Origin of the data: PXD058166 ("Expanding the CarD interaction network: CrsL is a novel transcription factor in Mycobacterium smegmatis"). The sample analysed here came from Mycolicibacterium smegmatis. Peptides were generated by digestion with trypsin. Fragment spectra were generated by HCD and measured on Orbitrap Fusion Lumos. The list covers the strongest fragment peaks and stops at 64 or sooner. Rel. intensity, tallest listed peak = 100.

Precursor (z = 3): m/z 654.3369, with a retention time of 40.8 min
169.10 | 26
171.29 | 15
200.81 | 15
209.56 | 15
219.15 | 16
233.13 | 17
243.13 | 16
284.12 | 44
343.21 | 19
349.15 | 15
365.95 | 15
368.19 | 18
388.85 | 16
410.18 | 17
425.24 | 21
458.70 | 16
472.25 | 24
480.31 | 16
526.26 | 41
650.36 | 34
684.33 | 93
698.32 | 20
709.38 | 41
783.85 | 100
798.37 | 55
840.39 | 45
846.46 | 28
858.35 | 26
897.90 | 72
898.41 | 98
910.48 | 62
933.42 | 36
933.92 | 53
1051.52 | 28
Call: KVFGFAPYPGVNPDEPAR
Chance of being right: 0.90
Close rivals: n/a
Modified residues: none | Formula: C92H133N23O25 | Theoretical neutral mass: 1959.9843 Da | Error: +2.3 ppm | Backbone bonds with an ion: 6 of 17
Peaks accounted for: y3 (343.21); int PGVN (368.19); y4 (472.25); y10(2+) (526.26); b6 (650.36); y6 (684.33); y7 (798.37); b8 (910.48); y10 (1051.52)